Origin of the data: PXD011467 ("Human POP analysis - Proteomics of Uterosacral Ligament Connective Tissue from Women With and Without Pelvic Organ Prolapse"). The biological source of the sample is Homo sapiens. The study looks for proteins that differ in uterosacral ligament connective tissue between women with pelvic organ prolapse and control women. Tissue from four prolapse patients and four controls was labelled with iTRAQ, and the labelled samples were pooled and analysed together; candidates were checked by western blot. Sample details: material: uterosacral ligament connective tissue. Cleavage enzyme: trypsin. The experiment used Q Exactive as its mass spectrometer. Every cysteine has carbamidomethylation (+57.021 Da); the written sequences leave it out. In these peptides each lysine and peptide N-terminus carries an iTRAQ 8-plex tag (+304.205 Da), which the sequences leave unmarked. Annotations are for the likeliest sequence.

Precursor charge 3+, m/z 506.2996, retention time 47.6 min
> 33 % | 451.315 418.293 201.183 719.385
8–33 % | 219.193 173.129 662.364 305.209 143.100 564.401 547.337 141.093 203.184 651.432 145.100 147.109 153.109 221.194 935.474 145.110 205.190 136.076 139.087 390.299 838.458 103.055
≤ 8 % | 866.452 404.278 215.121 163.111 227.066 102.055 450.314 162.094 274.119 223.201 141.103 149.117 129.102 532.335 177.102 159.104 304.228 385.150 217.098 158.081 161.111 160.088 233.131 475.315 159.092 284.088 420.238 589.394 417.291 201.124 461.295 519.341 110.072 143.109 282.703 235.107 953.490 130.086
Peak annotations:
451.315 → y1+
564.401 → y2+
282.703 → y2++
651.432 → y3+
418.293 → b1+
547.337 → b2+
662.364 → b3+
719.385 → b4+
866.452 → b5+
953.490 → b6+
935.474 → b6-H2O+
390.299 → a1+
519.341 → a2+
838.458 → a5+
173.129 → internal SL-CO
201.124 → internal SL
217.098 → internal FS-H2O
235.107 → internal FS
102.055 → imm. E
305.209 → cleaved tag
Proposed peptide: IEDGFSLK
Confidence in the match: confident
Modified residues: only the fixed ones
Formula: C55[13C]14H113N15[15N]2O20
Theoretical neutral mass: 1515.8758 Da
Mass error: +0.8 ppm
Matched intensity: 51%
Bond coverage: 7 of 7
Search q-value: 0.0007
Protein: Antithrombin-III (SERPINC1, P01008)
Residues: 357-364
Species: Homo sapiens
Neutral mass: 1515.877 Da